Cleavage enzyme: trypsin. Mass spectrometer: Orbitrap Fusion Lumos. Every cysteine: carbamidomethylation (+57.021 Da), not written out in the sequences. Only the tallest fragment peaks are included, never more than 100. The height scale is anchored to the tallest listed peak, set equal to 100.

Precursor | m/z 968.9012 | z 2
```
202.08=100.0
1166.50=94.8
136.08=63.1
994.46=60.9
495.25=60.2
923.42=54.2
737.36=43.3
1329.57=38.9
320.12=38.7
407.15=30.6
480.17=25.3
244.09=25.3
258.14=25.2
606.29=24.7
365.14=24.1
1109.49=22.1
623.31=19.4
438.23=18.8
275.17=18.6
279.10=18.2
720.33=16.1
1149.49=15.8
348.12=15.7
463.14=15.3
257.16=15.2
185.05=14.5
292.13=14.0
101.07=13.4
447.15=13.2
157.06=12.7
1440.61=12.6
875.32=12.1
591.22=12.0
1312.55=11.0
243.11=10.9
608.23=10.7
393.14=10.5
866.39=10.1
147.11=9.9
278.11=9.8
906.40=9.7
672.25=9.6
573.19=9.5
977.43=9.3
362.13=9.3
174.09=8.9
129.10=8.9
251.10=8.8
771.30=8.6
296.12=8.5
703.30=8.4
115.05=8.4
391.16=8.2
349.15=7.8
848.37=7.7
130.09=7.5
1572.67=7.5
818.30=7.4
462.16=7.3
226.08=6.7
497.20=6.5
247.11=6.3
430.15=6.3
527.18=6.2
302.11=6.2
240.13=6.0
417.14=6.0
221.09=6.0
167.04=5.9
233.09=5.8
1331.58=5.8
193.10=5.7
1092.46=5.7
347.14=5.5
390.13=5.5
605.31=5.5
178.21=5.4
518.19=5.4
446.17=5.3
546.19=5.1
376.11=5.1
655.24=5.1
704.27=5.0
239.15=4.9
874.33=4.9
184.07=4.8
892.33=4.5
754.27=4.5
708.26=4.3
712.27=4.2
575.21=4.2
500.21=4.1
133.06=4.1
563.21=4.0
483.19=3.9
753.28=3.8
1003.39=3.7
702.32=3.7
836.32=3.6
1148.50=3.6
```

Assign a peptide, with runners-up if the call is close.
SNYDQYGDAGENQGYQK
Certainty: firm

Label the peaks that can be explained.
Q immonium = 101.07, y1-H2O = 129.10, y1-NH3 = 130.09, Y immonium = 136.08, y1 = 147.11, a2 = 174.09, b2-H2O = 184.07, b2-NH3 = 185.05, YG-CO internal = 193.10, b2 = 202.08, YG internal = 221.09, NQ internal = 243.11, DQ internal = 244.09, y2-H2O = 257.16, y2-NH3 = 258.14, y2 = 275.17, NY internal = 278.11, YD internal = 279.10, QY internal = 292.13, b3-H2O = 347.14, b3-NH3 = 348.12, QYG internal = 349.15, b3 = 365.14, NYD internal = 393.14, YDQ internal = 407.15, y3 = 438.23, b4-H2O = 462.16, b4-NH3 = 463.14, b4 = 480.17, y4 = 495.25, y5-NH3 = 606.29, b5 = 608.23, y5 = 623.31, y6-NH3 = 720.33, y6 = 737.36, b6-H2O = 753.28, b6-NH3 = 754.27, b6 = 771.30, y7 = 866.39, y8-NH3 = 906.40, y8 = 923.42, y9-NH3 = 977.43, y9 = 994.46, y10-NH3 = 1092.46, y10 = 1109.49, y11-H2O = 1148.50, y11 = 1166.50, y12-NH3 = 1312.55, y12 = 1329.57, y13-NH3 = 1440.61

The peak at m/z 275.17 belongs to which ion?
The peak at m/z 275.17 comes from y2, that is, the last 2 residues (QK), charge 1+.